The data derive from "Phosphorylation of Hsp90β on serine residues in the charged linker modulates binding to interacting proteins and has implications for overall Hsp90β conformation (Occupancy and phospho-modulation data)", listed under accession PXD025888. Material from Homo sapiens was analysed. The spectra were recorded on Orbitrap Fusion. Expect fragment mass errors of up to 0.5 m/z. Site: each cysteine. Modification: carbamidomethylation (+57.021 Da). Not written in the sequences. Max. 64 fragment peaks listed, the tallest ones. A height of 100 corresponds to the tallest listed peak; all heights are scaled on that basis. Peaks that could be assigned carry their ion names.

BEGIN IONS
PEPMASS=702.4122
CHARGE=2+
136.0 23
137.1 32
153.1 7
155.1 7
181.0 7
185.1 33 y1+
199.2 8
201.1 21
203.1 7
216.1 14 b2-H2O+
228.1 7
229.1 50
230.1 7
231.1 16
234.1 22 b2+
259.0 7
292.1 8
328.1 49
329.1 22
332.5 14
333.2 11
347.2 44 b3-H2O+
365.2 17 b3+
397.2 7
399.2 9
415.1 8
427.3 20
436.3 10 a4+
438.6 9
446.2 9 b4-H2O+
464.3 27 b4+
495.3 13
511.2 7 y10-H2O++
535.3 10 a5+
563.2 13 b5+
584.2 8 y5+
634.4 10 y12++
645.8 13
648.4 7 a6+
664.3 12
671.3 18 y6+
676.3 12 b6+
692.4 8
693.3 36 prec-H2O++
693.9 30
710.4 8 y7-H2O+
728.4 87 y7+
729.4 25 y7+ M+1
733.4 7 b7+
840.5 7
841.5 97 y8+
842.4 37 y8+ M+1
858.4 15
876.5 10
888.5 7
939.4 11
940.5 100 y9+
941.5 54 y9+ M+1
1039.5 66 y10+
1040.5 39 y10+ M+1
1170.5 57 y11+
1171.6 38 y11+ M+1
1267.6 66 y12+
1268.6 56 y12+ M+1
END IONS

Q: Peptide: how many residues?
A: Length: 13 residues.

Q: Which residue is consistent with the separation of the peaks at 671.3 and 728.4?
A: Taking the difference yields 57.1, in agreement with glycine (G), residue mass 57.0.

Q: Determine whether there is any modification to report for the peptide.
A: Yes. Modification entry: a heavy SILAC label on K1 and a heavy SILAC label on R13.

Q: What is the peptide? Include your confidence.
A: K[Label:13C(6)15N(2)]PMVVLGSSALQR[Label:13C(6)15N(4)] (99%)

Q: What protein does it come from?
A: NADH-ubiquinone oxidoreductase 75 kDa subunit, mitochondrial (NDUFS1, P28331), residues 471 to 483.

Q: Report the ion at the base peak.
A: m/z 940.5 is y9+: the last 9 residues (VLGSSALQR), charge 1+.